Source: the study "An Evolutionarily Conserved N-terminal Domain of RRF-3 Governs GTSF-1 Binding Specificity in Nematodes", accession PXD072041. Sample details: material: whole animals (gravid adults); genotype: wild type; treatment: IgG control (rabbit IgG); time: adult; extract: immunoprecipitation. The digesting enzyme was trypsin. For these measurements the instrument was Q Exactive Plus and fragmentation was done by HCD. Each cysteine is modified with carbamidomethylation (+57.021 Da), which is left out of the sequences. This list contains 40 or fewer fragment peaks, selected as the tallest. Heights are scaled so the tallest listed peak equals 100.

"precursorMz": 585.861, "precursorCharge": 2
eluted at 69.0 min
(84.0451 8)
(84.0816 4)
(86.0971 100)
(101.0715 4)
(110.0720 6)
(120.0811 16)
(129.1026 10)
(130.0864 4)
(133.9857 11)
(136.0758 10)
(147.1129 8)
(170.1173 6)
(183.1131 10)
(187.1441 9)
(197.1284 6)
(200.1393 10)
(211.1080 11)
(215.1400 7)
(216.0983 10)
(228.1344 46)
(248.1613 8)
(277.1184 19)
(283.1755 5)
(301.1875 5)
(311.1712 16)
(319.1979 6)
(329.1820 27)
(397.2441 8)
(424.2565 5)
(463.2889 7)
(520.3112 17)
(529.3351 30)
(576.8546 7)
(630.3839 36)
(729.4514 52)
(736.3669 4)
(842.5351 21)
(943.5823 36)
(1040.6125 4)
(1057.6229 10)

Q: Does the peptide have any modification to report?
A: No reportable modification.

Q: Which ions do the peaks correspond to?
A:
147.1129 → y1 +K
248.1613 → y2 +T
319.1979 → y3 +A
529.3351 → y5 +PL
630.3839 → y6 +T
729.4514 → y7 +V
842.5351 → y8 +L
943.5823 → y9 +T
1057.6229 → y10 +N
228.1344 → b2 +IN
329.1820 → b3 +T
129.1026 → y1-H2O
130.0864 → y1-NH3
463.2889 → y9-H2O++
520.3112 → y10-H2O++
211.1080 → b2-NH3
311.1712 → b3-H2O
424.2565 → b4-H2O
200.1393 → a2
301.1875 → a3
576.8546 → precursor-H2O++
187.1441 → internal TL-CO
197.1284 → internal TL-H2O
215.1400 → internal TL
216.0983 → internal NT
84.0816 → imm K-NH3
86.0971 → imm L/I

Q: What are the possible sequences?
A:
1. INTLVTPLATK (almost certain, 99%)

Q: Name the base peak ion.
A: At m/z 86.0971: imm L/I, corresponding to the immonium ion of leucine or isoleucine.